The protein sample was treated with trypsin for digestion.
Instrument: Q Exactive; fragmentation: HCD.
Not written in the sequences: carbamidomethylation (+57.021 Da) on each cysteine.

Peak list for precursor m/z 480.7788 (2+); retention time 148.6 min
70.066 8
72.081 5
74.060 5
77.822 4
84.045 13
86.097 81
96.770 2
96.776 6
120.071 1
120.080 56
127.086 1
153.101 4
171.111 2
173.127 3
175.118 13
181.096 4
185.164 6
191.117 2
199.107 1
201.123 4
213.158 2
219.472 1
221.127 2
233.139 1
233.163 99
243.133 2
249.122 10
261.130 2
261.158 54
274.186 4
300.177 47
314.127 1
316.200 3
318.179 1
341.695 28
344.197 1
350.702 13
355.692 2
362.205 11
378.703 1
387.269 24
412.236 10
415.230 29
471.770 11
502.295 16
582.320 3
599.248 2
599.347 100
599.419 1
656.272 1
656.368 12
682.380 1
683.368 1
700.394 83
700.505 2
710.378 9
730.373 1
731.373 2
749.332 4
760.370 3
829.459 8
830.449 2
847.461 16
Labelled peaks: 599.347 is y5 | 233.163 is a2 | 700.394 is y6 | 86.097 is imm. L/I | 120.080 is imm. F | 261.158 is b2 | 300.177 is y5²⁺ | 415.230 is y7-H2O²⁺ | 341.695 is y6-H2O²⁺ | 387.269 is y3 | 847.461 is y7 | 502.295 is y4 | 175.118 is y1 | 350.702 is y6²⁺ | 362.205 is b3 | 471.770 is precursor-H2O²⁺ | 249.122 is int. FT | 70.066 is imm. P | 829.459 is y7-H2O | 185.164 is int. LV-CO | 74.060 is imm. T | 72.081 is imm. V | 274.186 is y2 | 181.096 is int. TP-H2O | 582.320 is y5-NH3 | 171.111 is int. TP-CO | 221.127 is int. FT-CO | 213.158 is int. LV | 682.380 is y6-H2O | 199.107 is int. TP | 683.368 is y6-NH3 | 344.197 is b3-H2O
First choice: LFTPDLVR [0.99]
PTMs: none; Chemical formula: C45H73N11O12; Calculated monoisotopic mass: 959.5440 Da; Precursor mass error: -1.0 ppm; Matched intensity: 88%; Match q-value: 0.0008; Measured neutral mass: 959.543 Da; Residues the ladder does not order: none